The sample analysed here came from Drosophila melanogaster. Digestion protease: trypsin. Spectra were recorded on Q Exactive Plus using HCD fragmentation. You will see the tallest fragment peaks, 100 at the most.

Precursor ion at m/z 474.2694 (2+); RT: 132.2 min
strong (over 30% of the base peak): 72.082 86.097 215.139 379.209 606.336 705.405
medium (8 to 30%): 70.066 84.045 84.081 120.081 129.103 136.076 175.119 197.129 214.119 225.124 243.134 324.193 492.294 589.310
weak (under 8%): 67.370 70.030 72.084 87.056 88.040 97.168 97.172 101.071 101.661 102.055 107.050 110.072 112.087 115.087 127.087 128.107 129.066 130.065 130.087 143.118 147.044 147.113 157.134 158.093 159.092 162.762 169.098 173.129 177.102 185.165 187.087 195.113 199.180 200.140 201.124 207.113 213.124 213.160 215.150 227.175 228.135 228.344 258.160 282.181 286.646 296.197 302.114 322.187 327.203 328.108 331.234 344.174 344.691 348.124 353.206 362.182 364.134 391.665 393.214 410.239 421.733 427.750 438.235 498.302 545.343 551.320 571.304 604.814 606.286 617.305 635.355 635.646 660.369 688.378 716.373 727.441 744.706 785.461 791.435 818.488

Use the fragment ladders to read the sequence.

The neutral mass of the precursor (m/z 474.2694, 2+) is 946.524 Da.

The y series goes from the C-terminus, and its starting value is water plus a proton (19.018):
y1 175.119: +156.101 = R
y2 322.187: +147.068 = F
y3 379.209: +57.022 = G
y4 492.294: +113.085 = L/I
y5 606.336: +114.042 = N
y6 705.405: +99.069 = V
y7 818.488: +113.083 = L/I
Mass difference, last y ion to MH+: 129.04 = E

With a calculated mass of 946.524 Da, ELVNLGFR is the matched peptide. The mass differences alone cannot distinguish L from I.

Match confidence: confident, 99%
Explained peaks:
y1	175.12
y2	322.19
y3	379.21
y4	492.29
y5	606.34
y6	705.41
y6(2+)	353.21
y7	818.49
b2	243.13
y1-NH3	158.09
y3-NH3	362.18
y5-NH3	589.31
y6-NH3	688.38
y6-NH3(2+)	344.69
b2-H2O	225.12
b3-H2O	324.19
b4-H2O	438.24
b5-H2O	551.32
a1	102.06
a2	215.14
LV-CO internal	185.17
NL-CO internal	200.14
LV internal	213.16
VN internal	214.12
NL internal	228.14
LVN internal	327.20
Imm-V	72.08
Imm-E-H2O	84.05
Imm-L/I	86.10
Imm-N	87.06
Imm-R-NH3	112.09
Imm-F	120.08